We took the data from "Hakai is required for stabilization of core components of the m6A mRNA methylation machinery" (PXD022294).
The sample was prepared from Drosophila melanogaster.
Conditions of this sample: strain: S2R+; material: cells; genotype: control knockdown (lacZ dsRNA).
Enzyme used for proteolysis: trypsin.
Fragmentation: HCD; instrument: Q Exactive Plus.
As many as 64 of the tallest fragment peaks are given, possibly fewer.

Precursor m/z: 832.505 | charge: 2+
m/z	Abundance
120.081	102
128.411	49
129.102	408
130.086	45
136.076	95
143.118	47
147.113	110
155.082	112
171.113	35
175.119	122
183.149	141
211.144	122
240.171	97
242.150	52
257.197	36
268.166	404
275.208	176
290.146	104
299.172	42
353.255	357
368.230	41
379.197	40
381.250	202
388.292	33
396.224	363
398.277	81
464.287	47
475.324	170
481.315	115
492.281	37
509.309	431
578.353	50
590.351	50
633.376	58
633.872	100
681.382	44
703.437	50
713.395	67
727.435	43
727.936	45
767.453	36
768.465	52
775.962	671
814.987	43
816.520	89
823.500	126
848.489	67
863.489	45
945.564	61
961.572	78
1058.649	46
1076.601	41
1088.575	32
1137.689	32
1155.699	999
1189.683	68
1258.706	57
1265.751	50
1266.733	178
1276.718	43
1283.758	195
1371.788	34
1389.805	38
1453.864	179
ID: LPGIQPLEILDSIKK
Match confidence: almost certain, 99%
Molecular formula: C77H134N18O22 | Theoretical neutral mass: 1662.9920 Da | Explained intensity: 88% | Backbone bonds with an ion: 14 of 14 | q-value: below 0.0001 | Protein match: E1 ubiquitin-activating enzyme (Uba1, Q8T0L3) | Species: Drosophila melanogaster
Peak annotations: 147.113 is y1 | 275.208 is y2 | 388.292 is y3 | 475.324 is y4 | 590.351 is y5 | 703.437 is y6 | 816.520 is y7 | 945.564 is y8 | 1058.649 is y9 | 1155.699 is y10 | 578.353 is y10++ | 1283.758 is y11 | 1453.864 is y13 | 727.435 is y13++ | 775.962 is y14++ | 211.144 is b2 | 268.166 is b3 | 381.250 is b4 | 509.309 is b5 | 848.489 is b8 | 961.572 is b9 | 1189.683 is b11 | 1276.718 is b12 | 1389.805 is b13 | 129.102 is y1-H2O | 130.086 is y1-NH3 | 257.197 is y2-H2O | 1137.689 is y10-H2O | 1265.751 is y11-H2O | 1266.733 is y11-NH3 | 633.376 is y11-H2O++ | 633.872 is y11-NH3++ | 767.453 is y14-NH3++ | 492.281 is b5-NH3 | 1258.706 is b12-H2O | 1371.788 is b13-H2O | 183.149 is a2 | 240.171 is a3 | 353.255 is a4 | 481.315 is a5 | 823.500 is p-H2O++ | 143.118 is internal GI-CO | 155.082 is internal PG | 171.113 is internal GI | 242.150 is internal IQ | 299.172 is internal GIQ | 396.224 is internal PGIQ | 681.382 is internal PLEILD | 727.936 is y13++ isotope